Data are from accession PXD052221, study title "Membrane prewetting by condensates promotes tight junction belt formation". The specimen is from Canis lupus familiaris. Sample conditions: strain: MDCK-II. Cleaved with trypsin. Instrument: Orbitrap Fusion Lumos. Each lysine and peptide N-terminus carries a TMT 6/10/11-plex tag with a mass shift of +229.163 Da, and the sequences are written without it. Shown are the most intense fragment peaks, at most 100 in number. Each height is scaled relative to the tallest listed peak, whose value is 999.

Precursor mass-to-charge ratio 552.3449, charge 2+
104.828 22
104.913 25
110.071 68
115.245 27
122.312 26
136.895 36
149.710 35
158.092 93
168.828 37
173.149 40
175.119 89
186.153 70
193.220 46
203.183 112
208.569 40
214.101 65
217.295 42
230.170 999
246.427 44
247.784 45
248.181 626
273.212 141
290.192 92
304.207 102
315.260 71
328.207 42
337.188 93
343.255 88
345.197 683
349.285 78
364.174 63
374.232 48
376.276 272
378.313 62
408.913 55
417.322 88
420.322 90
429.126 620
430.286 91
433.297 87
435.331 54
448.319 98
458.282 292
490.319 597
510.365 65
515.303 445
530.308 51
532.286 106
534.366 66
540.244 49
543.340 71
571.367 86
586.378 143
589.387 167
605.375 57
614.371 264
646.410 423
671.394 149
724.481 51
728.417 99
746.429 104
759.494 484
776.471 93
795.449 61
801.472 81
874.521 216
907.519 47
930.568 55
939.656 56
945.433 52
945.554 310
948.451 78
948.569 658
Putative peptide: DLGVGGK
Assignment confidence: 0.99
PTMs: only the fixed ones
Calculated mass: 1102.6752 Da
Precursor error: +0.0 ppm
Matched intensity: 48%
Cleavages seen: 6 of 6
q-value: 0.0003
Source protein: tRNA (34-2'-O)-methyltransferase regulator WDR6 (WDR6, A0A8C0NPJ4)
Protein positions: 527-533
Species: Canis lupus
Residues the ladder does not order: none
Labelled peaks: [(376.276, "y1"), (433.297, "y2"), (490.319, "y3"), (589.387, "y4"), (646.410, "y5"), (759.494, "y6"), (345.197, "b1"), (458.282, "b2"), (515.303, "b3"), (614.371, "b4"), (671.394, "b5"), (728.417, "b6"), (430.286, "a2"), (586.378, "a4"), (543.340, "precursor-H2O(2+)"), (230.170, "intact tag")]